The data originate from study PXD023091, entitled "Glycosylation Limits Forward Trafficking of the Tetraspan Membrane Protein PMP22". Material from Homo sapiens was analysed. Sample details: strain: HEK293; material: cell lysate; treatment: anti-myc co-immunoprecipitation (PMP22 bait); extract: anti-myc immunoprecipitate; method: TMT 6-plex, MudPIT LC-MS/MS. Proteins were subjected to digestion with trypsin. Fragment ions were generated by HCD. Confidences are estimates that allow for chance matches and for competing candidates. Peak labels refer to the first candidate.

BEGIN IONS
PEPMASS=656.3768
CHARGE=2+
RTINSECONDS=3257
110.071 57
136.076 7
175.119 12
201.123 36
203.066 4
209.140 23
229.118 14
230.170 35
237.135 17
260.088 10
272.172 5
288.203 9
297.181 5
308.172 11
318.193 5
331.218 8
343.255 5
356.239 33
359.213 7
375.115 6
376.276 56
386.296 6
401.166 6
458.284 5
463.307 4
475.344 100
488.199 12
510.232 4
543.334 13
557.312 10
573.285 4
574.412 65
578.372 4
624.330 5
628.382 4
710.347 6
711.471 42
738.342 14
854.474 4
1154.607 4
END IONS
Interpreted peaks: 110.07: imm(H); 201.12: a2; 203.07: internal SD; 209.14: internal HV-CO; 229.12: b2; 230.17: cleaved tag; 237.14: internal HV; 260.09: internal SDG; 308.17: internal GIH; 376.28: y1; 475.34: y2; 488.20: b5; 574.41: y3; 710.35: a7; 711.47: y4; 738.34: b7
Peptide call: DLSDGIHVVK(+229.16) (very high)
Formula: C55[13C]4H99N14[15N]O18 | Calculated mass: 1310.7397 Da | Bond coverage: 6 of 9 | Species: Homo sapiens | Precursor neutral mass: 1310.739 Da | Order taken from the database: D1-L2, S3-G5